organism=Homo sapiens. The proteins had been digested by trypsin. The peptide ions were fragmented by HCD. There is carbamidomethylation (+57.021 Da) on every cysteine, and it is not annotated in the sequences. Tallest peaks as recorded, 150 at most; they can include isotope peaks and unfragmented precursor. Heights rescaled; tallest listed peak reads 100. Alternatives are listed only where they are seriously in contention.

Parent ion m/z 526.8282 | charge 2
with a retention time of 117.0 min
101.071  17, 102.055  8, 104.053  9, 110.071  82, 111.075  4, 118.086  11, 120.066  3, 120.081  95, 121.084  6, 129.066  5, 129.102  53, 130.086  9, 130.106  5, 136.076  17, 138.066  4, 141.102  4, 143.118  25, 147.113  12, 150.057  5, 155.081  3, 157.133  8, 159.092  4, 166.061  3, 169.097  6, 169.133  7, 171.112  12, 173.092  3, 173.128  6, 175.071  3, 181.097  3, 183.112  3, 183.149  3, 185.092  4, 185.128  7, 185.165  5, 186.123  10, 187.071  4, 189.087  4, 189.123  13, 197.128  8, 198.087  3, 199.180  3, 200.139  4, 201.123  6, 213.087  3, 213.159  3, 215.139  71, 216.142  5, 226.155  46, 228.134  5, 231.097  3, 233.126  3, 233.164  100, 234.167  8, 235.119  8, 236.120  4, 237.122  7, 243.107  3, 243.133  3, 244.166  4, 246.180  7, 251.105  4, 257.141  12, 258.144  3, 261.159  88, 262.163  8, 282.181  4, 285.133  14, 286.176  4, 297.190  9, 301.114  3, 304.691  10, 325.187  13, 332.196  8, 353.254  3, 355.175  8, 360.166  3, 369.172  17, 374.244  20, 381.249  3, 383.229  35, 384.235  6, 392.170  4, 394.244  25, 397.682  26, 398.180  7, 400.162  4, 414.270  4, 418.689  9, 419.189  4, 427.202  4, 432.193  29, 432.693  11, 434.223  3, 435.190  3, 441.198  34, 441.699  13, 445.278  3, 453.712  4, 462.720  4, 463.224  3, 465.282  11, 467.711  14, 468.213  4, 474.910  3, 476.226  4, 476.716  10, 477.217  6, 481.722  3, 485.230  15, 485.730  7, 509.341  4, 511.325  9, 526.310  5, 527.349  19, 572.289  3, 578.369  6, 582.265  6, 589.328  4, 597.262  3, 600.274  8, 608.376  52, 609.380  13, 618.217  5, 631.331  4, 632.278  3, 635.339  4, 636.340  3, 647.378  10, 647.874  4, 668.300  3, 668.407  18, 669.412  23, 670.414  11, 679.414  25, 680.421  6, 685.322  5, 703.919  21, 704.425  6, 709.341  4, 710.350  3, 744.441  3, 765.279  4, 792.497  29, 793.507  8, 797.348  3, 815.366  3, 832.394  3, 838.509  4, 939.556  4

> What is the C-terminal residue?
Valine, V.

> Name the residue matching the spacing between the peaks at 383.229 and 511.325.
A residue mass of 128.095, that of lysine (K), matches the observed gap of 128.096.

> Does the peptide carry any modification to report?
No modifications to list.

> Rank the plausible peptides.
- LFLAPKPAPV (99%)

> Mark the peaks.
m/z 118.09: y1
m/z 120.08: imm(F)
m/z 121.08: imm(F) iso1
m/z 197.13: y2-H2O
m/z 215.14: y2
m/z 216.14: y2 iso1
m/z 233.16: a2
m/z 234.17: a2 iso1
m/z 261.16: b2
m/z 262.16: b2 iso1
m/z 282.18: internal LAP
m/z 286.18: y3
m/z 297.19: internal APK
m/z 304.69: y6²⁺
m/z 332.20: internal FLA
m/z 374.24: b3
m/z 383.23: y4
m/z 384.24: y4 iso1
m/z 394.24: internal APKP
m/z 445.28: b4
m/z 511.33: y5
m/z 608.38: y6
m/z 609.38: y6 iso1
m/z 679.41: y7
m/z 680.42: y7 iso1
m/z 792.50: y8
m/z 793.51: y8 iso1

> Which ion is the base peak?
m/z 233.164 is a2: the first 2 residues (LF), charge 1+, minus CO.

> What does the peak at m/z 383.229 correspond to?
The peak at m/z 383.229 is the ion y4, which here means the last 4 residues (PAPV), charge 1+.